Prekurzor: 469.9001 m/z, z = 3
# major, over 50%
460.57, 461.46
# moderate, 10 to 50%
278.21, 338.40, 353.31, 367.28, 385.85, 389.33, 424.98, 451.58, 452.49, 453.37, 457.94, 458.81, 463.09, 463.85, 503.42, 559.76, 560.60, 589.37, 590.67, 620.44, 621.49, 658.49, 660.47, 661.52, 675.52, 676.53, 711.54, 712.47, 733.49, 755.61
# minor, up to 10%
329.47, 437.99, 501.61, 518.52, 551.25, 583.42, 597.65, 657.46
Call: KQESFIDGNVDR, probability 99%
Elemental formula: C59H94N18O22; Measured neutral mass: 1406.678 Da; Stretches of unproven order: K1-F5, V10-R12
Fragment ions: 389.33 is y(3)+; 503.42 is y(4)+; 560.60 is y(5)+; 675.52 is y(6)+; 338.40 is y(6)++; 620.44 is b(5)+; 733.49 is b(6)+; 367.28 is b(6)++; 424.98 is b(7)++; 676.53 is y(6)+ iso1

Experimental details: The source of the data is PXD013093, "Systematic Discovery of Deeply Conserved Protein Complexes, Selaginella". The biological material was derived from Selaginella moellendorffii. The sample: run type: fraction series; material: green tissue; extract: native protein extract, size exclusion chromatography; fraction: SEC fraction 04. The proteins had been digested by trypsin. The experiment used Orbitrap Fusion Lumos as its mass spectrometer. Fragment m/z values are accurate only to about 0.5.